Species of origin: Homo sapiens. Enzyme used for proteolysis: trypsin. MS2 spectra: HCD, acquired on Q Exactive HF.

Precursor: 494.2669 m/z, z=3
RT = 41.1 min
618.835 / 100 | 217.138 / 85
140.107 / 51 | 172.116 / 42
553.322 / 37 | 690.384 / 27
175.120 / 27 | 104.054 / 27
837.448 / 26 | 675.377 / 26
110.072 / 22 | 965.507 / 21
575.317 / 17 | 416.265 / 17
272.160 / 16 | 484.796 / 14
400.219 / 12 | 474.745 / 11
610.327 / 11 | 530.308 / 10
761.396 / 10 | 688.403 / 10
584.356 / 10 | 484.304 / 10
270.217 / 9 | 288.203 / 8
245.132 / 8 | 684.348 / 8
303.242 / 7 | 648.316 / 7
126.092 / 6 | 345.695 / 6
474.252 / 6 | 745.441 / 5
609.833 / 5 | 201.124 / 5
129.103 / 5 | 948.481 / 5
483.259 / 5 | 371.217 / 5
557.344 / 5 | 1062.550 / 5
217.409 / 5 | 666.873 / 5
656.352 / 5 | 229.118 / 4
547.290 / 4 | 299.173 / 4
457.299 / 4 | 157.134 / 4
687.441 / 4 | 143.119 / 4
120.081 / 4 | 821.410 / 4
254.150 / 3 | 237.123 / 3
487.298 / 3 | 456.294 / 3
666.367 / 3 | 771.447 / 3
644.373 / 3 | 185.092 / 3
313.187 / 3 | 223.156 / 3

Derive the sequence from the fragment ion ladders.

The precursor at m/z 494.2669, charge 3+, has a neutral mass of 1479.779 Da.

y series, read from the C-terminus, beginning at water plus a proton (19.018):
y1 175.120: +156.102 = R
y2 288.203: +113.083 = L/I
y3 416.265: +128.062 = Q
y4 553.322: +137.057 = H
y5 690.384: +137.062 = H
y6 837.448: +147.064 = F
y7 965.507: +128.059 = Q
How far from the last y ion to MH+? 515.28 = a gap, not read here

These singly charged ions give only part of the sequence: [515.28 Da]QFHHQLR. L = Leu or Ile.

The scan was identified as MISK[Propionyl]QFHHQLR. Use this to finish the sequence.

515.28 = MISK[Propionyl] (calculated 515.278)
The peptide's calculated mass is 1479.777 Da.

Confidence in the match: 90%
Annotated peaks:
  175.120 y1 +R
  288.203 y2 +L
  416.265 y3 +Q
  553.322 y4 +H
  690.384 y5 +H
  345.695 y5++
  837.448 y6 +F
  965.507 y7 +Q
  483.259 y7++
  575.317 y8++ +K[Propionyl]
  618.835 y9++ +S
  675.377 y10++ +I
  245.132 b2 +MI
  948.481 y7-NH3
  474.745 y7-NH3++
  609.833 y9-H2O++
  610.327 y9-NH3++
  666.367 y10-H2O++
  666.873 y10-NH3++
  217.138 a2
  201.124 int(IS)
  254.150 int(SK[Propionyl]-H2O)
  272.160 int(SK[Propionyl])
  313.187 int(K[Propionyl]Q)
  400.219 int(SK[Propionyl]Q)
  547.290 int(SK[Propionyl]QF)
  104.054 imm. M
  110.072 imm. H
  120.081 imm. F